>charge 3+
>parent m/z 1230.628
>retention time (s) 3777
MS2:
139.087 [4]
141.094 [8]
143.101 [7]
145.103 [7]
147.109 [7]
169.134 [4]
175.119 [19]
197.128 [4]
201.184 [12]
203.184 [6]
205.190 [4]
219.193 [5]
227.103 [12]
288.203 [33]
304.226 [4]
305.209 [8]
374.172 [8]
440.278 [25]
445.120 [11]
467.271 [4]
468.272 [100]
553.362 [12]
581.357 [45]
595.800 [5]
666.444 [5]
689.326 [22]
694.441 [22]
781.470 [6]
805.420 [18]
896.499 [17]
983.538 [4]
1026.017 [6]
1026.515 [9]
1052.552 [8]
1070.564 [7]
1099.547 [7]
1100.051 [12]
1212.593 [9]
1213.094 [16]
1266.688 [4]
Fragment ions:
175.119 → y(1) +R
288.203 → y(2) +L
805.420 → y(6)
595.800 → y(9)^2 +NRD
1026.017 → y(17)^2
1099.547 → y(18)^2 +F
1212.593 → y(20)^2 +PE
468.272 → b(1) +(+304.21)-Y
581.357 → b(2) +I
694.441 → b(3) +L
781.470 → b(4) +S
896.499 → b(5) +D
983.538 → b(6) +S
1070.564 → b(7) +S
1266.688 → b(9) +PV
689.326 → y(5)-NH3
1052.552 → b(7)-H2O
440.278 → a(1)
553.362 → a(2)
666.444 → a(3)
169.134 → internal PV-CO
197.128 → internal PV
227.103 → internal PE
374.172 → internal PEF
305.209 → whole tag
1026.515 → y(17)^2+i
1100.051 → y(18)^2+i
1213.094 → y(20)^2+i
ID: (+304.21)-YILSDSSPVPEFPVAYLTSENRDVW(+31.99)AELR - 0.85; or something else - 0.15
Mods: an iTRAQ 8-plex tag on the N-terminus and dioxidation on W25
Theoretical neutral mass: 3688.8568 Da
Share of listed intensity explained: 85%
Precursor neutral mass: 3688.862 Da

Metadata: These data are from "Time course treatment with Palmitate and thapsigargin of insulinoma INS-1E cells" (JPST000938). Derived from Rattus rattus. Experimental condition: material: INS-1E insulinoma cells; strain: INS-1E. Digestion protease: trypsin. The mass spectrometer used was LTQ Orbitrap Velos, with HCD as the fragmentation method.